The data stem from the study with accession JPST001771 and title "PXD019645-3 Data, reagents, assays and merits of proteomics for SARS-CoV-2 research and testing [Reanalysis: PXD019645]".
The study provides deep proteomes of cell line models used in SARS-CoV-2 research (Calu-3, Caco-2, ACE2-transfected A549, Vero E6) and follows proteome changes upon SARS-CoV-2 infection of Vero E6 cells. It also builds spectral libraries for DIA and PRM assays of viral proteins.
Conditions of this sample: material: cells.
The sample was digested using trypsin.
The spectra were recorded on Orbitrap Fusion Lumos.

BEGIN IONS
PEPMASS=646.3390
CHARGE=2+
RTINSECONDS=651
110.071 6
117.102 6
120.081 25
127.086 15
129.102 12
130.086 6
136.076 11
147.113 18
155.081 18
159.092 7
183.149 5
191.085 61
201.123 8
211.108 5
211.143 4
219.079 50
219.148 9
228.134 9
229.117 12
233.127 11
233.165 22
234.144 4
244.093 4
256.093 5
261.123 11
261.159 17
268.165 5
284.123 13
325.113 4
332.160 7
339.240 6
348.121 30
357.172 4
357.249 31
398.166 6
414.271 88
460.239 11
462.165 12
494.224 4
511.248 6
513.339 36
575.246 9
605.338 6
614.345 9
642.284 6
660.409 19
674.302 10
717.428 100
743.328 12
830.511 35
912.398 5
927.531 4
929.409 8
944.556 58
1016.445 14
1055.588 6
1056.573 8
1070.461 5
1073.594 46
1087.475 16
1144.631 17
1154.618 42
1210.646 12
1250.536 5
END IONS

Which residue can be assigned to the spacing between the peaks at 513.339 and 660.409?
The gap equals 147.070 and corresponds to phenylalanine (F), which has a residue mass of 147.068.

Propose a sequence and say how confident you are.
M[Oxidation]AENLGFVGPLK 99%

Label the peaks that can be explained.
120.08 -> imm. F; 129.10 -> y_1-H2O; 130.09 -> y_1-NH3; 147.11 -> y_1; 155.08 -> b_2-CH4SO; 183.15 -> int PL-CO; 191.09 -> a_2; 211.14 -> int PL; 219.08 -> b_2; 228.13 -> int NL; 244.09 -> int EN; 268.17 -> int GPL; 284.12 -> b_3-CH4SO; 339.24 -> y_3-H2O; 348.12 -> b_3; 357.25 -> y_3; 398.17 -> b_4-CH4SO; 414.27 -> y_4; 462.17 -> b_4; 511.25 -> b_5-CH4SO; 513.34 -> y_5; 575.25 -> b_5; 660.41 -> y_6; 717.43 -> y_7; 830.51 -> y_8; 927.53 -> y_9-NH3; 944.56 -> y_9; 1055.59 -> y_10-H2O; 1056.57 -> y_10-NH3; 1073.59 -> y_10; 1144.63 -> y_11

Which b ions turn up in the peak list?
b2, b3, b4 and b5.

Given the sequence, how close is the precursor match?
The calculated m/z comes out at 646.3394, for an error of -0.6 ppm.

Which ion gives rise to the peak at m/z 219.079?
The ion b_2 accounts for m/z 219.079: the first 2 residues (MA), charge 1+.

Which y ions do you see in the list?
y1, y3, y4, y5, y6, y7, y8, y9, y10 and y11.